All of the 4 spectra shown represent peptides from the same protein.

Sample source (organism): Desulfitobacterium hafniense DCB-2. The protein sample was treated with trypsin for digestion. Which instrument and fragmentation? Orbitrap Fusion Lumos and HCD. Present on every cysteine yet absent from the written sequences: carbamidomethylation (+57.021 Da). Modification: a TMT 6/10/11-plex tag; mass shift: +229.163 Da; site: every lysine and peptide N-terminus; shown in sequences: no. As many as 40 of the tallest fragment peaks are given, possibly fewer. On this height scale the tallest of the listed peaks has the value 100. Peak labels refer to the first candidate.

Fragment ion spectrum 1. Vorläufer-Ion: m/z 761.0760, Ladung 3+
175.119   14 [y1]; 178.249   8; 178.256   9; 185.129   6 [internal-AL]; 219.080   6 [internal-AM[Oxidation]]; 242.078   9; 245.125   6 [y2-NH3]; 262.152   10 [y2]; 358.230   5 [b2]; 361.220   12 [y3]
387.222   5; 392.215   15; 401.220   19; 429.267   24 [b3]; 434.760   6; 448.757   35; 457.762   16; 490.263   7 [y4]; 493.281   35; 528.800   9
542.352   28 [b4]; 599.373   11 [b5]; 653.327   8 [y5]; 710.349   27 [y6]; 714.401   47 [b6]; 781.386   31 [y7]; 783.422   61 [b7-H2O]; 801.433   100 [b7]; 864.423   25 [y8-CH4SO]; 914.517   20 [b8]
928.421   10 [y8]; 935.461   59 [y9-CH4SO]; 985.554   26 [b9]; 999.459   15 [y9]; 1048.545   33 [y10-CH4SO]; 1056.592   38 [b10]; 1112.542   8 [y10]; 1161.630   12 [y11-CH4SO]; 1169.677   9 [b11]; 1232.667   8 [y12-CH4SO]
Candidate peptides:
1. GAALGDSLAALLAM[Oxidation]AGYEVSR (confidence 99%)

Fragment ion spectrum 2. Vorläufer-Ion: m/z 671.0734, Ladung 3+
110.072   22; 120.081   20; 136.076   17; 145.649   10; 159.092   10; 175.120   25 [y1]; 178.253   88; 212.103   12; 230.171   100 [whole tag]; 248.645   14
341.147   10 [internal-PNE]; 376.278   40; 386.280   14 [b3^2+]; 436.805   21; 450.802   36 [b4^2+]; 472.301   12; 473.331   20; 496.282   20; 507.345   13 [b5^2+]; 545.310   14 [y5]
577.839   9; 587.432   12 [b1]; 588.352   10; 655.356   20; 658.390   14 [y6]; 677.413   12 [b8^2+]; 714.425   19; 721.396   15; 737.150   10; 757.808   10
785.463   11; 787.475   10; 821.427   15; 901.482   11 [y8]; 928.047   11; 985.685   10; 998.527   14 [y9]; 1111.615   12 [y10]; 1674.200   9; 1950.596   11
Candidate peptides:
1. KIAELPNEIEVAAR (confidence 99%)

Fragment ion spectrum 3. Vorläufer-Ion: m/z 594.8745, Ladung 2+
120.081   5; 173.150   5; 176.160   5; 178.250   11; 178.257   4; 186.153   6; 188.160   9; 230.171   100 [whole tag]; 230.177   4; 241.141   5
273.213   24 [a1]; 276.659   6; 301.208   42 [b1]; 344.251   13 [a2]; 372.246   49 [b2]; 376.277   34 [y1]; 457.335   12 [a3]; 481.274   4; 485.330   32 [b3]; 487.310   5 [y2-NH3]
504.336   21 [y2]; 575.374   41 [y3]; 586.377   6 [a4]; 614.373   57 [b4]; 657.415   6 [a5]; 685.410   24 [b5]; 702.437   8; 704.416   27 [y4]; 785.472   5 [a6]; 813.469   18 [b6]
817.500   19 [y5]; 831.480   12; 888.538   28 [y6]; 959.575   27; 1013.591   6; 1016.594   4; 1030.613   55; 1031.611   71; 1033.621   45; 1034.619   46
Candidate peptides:
1. AALEAQK (confidence 99%)

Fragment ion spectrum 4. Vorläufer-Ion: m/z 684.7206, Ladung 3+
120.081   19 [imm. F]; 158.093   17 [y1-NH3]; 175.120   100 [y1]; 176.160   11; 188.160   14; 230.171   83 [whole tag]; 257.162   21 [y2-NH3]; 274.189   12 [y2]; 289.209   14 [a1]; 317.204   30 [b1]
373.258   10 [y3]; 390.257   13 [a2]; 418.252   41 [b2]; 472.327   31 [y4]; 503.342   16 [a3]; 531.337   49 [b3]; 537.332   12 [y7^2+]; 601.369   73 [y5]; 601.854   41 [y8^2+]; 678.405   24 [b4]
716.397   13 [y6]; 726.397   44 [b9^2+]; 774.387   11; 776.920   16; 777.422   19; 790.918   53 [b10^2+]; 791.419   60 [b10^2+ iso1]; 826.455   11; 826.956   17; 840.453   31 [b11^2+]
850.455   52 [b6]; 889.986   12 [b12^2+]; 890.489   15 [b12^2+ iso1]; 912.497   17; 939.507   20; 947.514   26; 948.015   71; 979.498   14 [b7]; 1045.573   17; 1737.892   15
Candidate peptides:
1. STLFGDEKDEVVVR (confidence 99%)

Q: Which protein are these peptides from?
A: Arginine--tRNA ligase (argS, B8FZ89).

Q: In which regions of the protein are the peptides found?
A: AALEAQK (18-24), GAALGDSLAALLAMAGYEVSR (148-168), STLFGDEKDEVVVR (299-312), KIAELPNEIEVAAR (484-497).

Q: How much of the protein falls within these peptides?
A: Coverage: 56 of 561 residues, 10%.